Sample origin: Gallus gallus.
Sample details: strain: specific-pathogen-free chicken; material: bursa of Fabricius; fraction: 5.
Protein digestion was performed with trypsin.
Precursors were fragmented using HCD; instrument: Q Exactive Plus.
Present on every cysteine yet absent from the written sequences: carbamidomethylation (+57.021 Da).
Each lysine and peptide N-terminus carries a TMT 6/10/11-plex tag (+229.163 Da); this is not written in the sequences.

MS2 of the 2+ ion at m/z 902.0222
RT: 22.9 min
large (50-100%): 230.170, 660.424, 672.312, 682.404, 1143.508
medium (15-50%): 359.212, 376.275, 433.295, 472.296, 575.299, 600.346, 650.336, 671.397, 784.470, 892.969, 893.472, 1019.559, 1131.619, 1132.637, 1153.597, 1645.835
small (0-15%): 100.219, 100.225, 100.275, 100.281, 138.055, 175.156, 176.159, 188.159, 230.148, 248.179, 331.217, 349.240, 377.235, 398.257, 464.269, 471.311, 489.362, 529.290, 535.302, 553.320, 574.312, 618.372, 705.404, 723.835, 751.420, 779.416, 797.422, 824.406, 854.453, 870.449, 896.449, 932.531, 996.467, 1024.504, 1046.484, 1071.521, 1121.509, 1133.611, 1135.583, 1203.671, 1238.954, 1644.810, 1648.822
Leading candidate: EIQAISNLSGQGK
P(correct): 99%
Could also be: none found
Modifications: only the fixed ones | Chemical formula: C72[13C]8H137N19[15N]2O25 | Calculated mass: 1802.0304 Da | Bonds covered: 10 of 12 | Protein match: Protein BANP (BANP, A0A8V0Y3J7) | Location: 250-262 | Species: Gallus gallus | Residues the ladder does not order: N7-L8, G10-Q11
Interpreted peaks:
230.170: cleaved tag
331.217: a1
359.212: b1
376.275: y1
433.295: y2
472.296: b2
600.346: b3
618.372: y4
671.397: b4
705.404: y5
784.470: b5
932.531: y7
1019.559: y8
1132.637: y9
1203.671: y10